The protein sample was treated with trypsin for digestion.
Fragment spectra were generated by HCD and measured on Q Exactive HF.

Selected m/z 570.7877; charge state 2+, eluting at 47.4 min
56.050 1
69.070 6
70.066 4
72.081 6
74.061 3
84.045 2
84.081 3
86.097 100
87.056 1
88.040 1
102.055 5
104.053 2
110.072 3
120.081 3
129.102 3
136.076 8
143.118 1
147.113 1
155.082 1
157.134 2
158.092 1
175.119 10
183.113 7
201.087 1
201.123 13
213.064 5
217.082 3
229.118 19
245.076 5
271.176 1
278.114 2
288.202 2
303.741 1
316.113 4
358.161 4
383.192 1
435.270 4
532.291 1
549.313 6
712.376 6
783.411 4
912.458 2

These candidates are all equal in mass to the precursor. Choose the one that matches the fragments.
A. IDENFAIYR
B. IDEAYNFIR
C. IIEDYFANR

It's B: IDEAYNFIR.

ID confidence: 0.99
Fragment ions:
- immonium L/I, 86.097
- b2, 229.118
- a2, 201.123
- y1, 175.119
- immonium Y, 136.076
- y5, 712.376
- y4, 549.313
- immonium E, 102.055
- internal DE, 245.076
- internal DEA, 316.113
- y3, 435.270
- b3, 358.161
- y6, 783.411
- internal DE-28, 217.082
- immonium F, 120.081
- internal YN, 278.114
- immonium E-18, 84.045
- y2, 288.202
- y7, 912.458
- y2-17, 271.176
- y4-17, 532.291
- internal EA, 201.087
- immonium N, 87.056
- immonium D, 88.040
- y1-17, 158.092